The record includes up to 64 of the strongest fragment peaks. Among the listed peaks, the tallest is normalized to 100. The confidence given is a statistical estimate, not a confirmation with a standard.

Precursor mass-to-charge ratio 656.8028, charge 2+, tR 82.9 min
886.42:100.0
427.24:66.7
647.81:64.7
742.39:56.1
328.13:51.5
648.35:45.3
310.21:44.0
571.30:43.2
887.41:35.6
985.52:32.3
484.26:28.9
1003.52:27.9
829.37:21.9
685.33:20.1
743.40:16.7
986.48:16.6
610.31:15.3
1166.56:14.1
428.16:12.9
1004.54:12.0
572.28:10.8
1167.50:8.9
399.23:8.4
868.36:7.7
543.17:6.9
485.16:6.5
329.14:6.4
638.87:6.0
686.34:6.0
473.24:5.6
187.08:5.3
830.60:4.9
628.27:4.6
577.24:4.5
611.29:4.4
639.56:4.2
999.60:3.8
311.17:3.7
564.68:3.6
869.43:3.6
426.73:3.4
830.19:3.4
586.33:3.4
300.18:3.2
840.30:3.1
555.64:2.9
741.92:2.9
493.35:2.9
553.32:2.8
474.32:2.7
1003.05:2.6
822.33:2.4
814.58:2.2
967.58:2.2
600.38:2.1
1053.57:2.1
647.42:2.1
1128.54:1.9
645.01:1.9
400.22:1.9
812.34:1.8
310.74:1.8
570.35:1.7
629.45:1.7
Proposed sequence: [Formyl]-IGEVGSGPDYYK
Probability: 0.90
Molecular formula: C59H85N13O21
Calculated monoisotopic mass: 1311.5983 Da
Cleavages seen: 9 of 11
Protein match: Uncharacterized protein (AB1Y20_022173, A0AB34JIK0)
Position in protein: 189-200
Taxon: Prymnesium parvum
Peak labels: 300.18 a3, 310.21 y2, 328.13 b3, 399.23 a4, 427.24 b4, 428.16 b4 M+1, 473.24 y3, 484.26 b5, 485.16 b5 M+1, 493.35 y9^2, 553.32 b6-H2O, 571.30 b6, 572.28 b6 M+1, 586.33 y11^2, 600.38 a7, 610.31 b7-H2O, 611.29 b7-H2O M+1, 628.27 b7, 629.45 b7 M+1, 647.81 precursor-H2O^2, 685.33 y5, 686.34 y5 M+1, 742.39 y6, 743.40 y6 M+1, 822.33 b9-H2O, 829.37 y7, 830.19 y7 M+1, 840.30 b9, 868.36 y8-H2O, 886.42 y8, 887.41 y8 M+1, 967.58 y9-H2O, 985.52 y9, 986.48 y9 M+1, 1003.52 b10, 1004.54 b10 M+1, 1166.56 b11, 1167.50 b11 M+1

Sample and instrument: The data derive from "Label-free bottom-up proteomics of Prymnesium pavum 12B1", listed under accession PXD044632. Sample source (organism): Prymnesium parvum. Sample conditions: strain: 12B1; material: lyophilized cell pellet; extract: tryptic peptides (urea/SDS lysate). The digestion used trypsin. Note that the data were acquired on Orbitrap Fusion with CID fragmentation. Low-resolution MS/MS; allow 0.5 m/z on fragment masses.